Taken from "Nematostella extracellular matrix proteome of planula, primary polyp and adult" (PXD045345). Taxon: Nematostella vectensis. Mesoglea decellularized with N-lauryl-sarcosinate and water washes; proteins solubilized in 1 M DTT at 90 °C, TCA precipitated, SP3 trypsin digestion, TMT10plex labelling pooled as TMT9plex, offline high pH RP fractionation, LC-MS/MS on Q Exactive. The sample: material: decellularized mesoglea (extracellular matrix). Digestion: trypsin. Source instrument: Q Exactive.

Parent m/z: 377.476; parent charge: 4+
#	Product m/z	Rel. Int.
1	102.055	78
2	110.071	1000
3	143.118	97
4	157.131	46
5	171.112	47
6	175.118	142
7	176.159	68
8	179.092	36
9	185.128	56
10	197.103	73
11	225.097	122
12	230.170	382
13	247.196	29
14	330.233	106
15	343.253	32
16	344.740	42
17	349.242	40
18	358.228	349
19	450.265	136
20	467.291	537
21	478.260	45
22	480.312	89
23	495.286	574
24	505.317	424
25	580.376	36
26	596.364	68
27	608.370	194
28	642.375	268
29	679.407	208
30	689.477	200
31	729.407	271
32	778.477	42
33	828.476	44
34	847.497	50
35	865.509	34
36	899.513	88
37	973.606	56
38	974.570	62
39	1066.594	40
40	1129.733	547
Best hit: (+229.16)-QHLAVSHEK(+229.16) [0.99]
Molecular formula: C61[13C]8H113N17[15N]2O18; Calculated monoisotopic mass: 1505.8720 Da; Intensity explained: 77%; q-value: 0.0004; Source protein: UBR-type domain-containing protein (NEMVEDRAFT_v1g164322, A7RYW6); Location: 1259-1267; Species: Nematostella vectensis; Measured neutral mass: 1505.875 Da; Order not shown by the fragments: E8-K9
Ion assignments:
mz,ion
110.071,Imm-H
495.286,b2
467.291,a2
505.317,y2
230.170,intact tag
358.228,b1
729.407,y4
642.375,y3
679.407,b4
608.370,b3
225.097,SH internal
330.233,a1
143.118,AV-CO internal
899.513,y6
102.055,Imm-E
197.103,SH-CO internal
185.128,LA internal
847.497,b6-H2O
171.112,AV internal
157.131,LA-CO internal
478.260,b2-NH3
828.476,y5
778.477,b5
580.376,a3
865.509,b6